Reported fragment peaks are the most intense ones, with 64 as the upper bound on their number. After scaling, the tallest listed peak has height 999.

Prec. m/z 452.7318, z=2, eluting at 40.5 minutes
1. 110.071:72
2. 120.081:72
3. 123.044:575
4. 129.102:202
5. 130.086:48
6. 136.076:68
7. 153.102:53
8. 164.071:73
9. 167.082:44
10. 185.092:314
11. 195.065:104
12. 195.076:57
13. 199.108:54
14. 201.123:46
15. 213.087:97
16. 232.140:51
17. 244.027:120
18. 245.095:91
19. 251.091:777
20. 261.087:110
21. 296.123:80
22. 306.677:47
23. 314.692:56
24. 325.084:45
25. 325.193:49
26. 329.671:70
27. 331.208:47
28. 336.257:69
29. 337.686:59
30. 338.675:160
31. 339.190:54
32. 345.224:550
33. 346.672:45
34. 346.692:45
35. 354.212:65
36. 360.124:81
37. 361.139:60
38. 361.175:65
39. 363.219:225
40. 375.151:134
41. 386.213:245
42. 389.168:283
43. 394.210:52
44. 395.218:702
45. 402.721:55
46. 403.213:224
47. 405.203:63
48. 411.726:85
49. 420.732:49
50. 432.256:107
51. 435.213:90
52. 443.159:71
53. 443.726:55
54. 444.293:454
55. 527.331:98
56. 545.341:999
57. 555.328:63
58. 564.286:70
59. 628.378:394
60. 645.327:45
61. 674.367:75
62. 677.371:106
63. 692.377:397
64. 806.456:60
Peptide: DPM[Oxidation]TVGRI
How sure: secure, 99%
Next best: none
Formula: C37H65N11O13S
Calculated mass: 903.4484 Da
Bond coverage: 5 of 7
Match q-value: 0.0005
Protein: ETS domain-containing protein Elk-4 (ELK4, P28324)
Protein positions: 94-101
Organism: Homo sapiens
Stretches of unproven order: G6-I8
Ion assignments:
mz,ion
185.092,a(2)
195.076,b(2)-H2O
201.123,internal-TV
213.087,b(2)
245.095,internal-PM[Oxidation]
296.123,b(3)-CH4SO
314.692,y(6)-CH4SO^2
337.686,y(6)-H2O^2
345.224,y(3)
346.692,y(6)^2
360.124,b(3)
363.219,y(7)-CH4SO^2
386.213,y(7)-H2O^2
395.218,y(7)^2
420.732,prec-CH4SO^2
443.159,b(4)-H2O
443.726,prec-H2O^2
444.293,y(4)
527.331,y(5)-H2O
545.341,y(5)
628.378,y(6)-CH4SO
674.367,y(6)-H2O
692.377,y(6)

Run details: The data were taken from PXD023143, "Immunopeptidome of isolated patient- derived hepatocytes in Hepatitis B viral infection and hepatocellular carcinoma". The biological source of the sample is Homo sapiens. Sample conditions: extract: HLA-I bound peptides (immunoprecipitation). Protease: none. Instrument: Orbitrap Fusion Lumos (fragmentation by HCD).